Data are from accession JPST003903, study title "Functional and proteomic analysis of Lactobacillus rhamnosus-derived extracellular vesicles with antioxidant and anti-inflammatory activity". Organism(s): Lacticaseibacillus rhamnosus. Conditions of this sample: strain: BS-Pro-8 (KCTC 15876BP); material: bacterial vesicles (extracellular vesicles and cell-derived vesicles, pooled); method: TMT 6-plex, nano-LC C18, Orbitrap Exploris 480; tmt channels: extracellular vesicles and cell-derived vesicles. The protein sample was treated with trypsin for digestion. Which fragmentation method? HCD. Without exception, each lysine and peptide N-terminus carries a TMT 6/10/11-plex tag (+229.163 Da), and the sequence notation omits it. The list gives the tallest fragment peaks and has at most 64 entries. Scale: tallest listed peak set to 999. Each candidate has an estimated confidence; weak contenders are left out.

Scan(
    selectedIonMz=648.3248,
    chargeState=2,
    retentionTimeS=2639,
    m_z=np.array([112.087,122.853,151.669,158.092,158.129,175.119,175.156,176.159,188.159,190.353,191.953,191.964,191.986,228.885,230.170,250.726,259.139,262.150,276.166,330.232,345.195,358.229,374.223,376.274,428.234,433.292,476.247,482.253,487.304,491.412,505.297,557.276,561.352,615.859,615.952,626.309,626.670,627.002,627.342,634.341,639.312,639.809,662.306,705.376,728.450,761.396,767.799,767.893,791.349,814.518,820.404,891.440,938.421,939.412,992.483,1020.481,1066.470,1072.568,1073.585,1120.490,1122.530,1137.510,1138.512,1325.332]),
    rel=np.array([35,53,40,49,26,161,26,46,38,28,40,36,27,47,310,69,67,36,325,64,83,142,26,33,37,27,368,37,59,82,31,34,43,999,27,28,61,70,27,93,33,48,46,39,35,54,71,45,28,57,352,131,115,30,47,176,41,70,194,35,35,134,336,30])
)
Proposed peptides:
#1 QFEADAETR: 99%
Elemental formula: C52[13C]4H87N14[15N]O20; Calculated monoisotopic mass: 1294.6356 Da; Matched intensity: 44%; Backbone bonds with an ion: 8 of 8; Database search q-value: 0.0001; Order not shown by the fragments: none
Peaks accounted for: {"imm. R-NH3": 112.087, "y1-NH3": 158.092, "y1": 175.119, "intact tag": 230.170, "y2-NH3": 259.139, "y2": 276.166, "a1": 330.232, "b1": 358.229, "y4": 476.247, "b2": 505.297, "b3": 634.341, "precursor-NH3²⁺": 639.809, "y6": 662.306, "b4": 705.376, "y7": 791.349, "b5": 820.404, "b6": 891.440, "y8": 938.421, "a7": 992.483, "b7": 1020.481}